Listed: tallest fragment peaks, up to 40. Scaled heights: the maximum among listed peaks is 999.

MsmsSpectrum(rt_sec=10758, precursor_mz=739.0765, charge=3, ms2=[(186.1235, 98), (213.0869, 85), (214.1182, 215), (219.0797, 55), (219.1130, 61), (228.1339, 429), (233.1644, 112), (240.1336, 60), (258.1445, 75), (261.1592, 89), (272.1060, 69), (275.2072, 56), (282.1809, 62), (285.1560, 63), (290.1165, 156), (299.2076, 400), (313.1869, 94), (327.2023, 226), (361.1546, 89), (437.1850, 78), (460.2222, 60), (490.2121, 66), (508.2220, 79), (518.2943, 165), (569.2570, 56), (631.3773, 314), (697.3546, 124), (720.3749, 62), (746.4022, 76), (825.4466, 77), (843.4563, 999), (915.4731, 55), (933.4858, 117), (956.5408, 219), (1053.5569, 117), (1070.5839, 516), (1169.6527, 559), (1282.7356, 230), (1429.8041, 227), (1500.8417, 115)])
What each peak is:
| m/z | ion |
|---|---|
| 275.2072 | y2 +KK |
| 518.2943 | y5 +GGE |
| 631.3773 | y6 +I |
| 746.4022 | y7 +D |
| 843.4563 | y8 +P |
| 956.5408 | y9 +L |
| 1070.5839 | y10 +N |
| 1169.6527 | y11 +V |
| 1282.7356 | y12 +I |
| 1429.8041 | y13 +F |
| 1500.8417 | y14 +A |
| 228.1339 | b3 +LGG |
| 327.2023 | b4 +V |
| 933.4858 | b10 |
| 825.4466 | y8-H2O |
| 1053.5569 | y10-NH3 |
| 915.4731 | b10-H2O |
| 299.2076 | a4 |
| 186.1235 | int(VN-CO) |
| 213.0869 | int(PD) |
| 214.1182 | int(VN) |
| 219.0797 | int(SM) |
| 219.1130 | int(AF) |
| 233.1644 | int(FI-CO) |
| 240.1336 | int(EK-H2O) |
| 258.1445 | int(EK) |
| 261.1592 | int(FI) |
| 272.1060 | int(ASM-H2O) |
| 290.1165 | int(ASM) |
| 313.1869 | int(GGVV) |
| 361.1546 | int(ASMA) |
| 437.1850 | int(SMAF) |
| 569.2570 | int(PDIGGE) |
ID: LGGVVASMAFIVNLPDIGGEKK
Posterior probability: 0.99
Could also be: none
Modified residues: none
Molecular formula: C100H167N25O29S
Error: -0.3 ppm
Share of listed intensity explained: 92%
Bonds covered: 13 of 21
Neutral mass: 2214.208 Da
Order taken from the database: L1-G3, V5-M8, G18-E20

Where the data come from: This one is from Chlorobaculum tepidum TLS. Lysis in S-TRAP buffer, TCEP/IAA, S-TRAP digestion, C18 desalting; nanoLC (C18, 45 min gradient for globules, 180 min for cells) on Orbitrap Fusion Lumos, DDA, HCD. Conditions of this sample: material: whole cell lysate; time: 40 hours post incubation. For digestion, trypsin was used. Fragmented using HCD.